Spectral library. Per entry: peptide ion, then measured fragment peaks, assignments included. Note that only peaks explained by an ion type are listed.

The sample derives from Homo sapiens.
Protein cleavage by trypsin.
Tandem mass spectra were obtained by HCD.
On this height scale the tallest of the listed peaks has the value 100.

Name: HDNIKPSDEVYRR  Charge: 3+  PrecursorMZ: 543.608
110.07=100 <imm(H)>,175.12=26 <y1>,230.08=8 <int DN>,242.19=5 <int IK>,253.09=40 <b2>,297.18=7 <y4++>,349.12=6 <b3-H2O>,361.70=25 <y5++>
367.13=9 <b3>,452.22=9 <a4>,480.22=10 <b4>,497.92=5 <y12+++>,498.25=7 <y12+++ iso1>,511.25=21 <y8++>,537.60=17 <precursor-H2O+++>,537.93=29 <precursor-NH3+++>
566.29=6 <y9-H2O++>,575.30=18 <y9++>,631.84=8 <y10++>,688.87=46 <y11++>,722.39=6 <y5>,737.37=6 <y12-H2O++>,737.87=7 <y12-NH3++>,738.37=9 <y12-NH3++ iso1>
746.38=59 <y12++>,907.42=6 <b8>,1004.48=9 <y8-NH3>,1021.50=7 <y8>
Est. probability: 0.99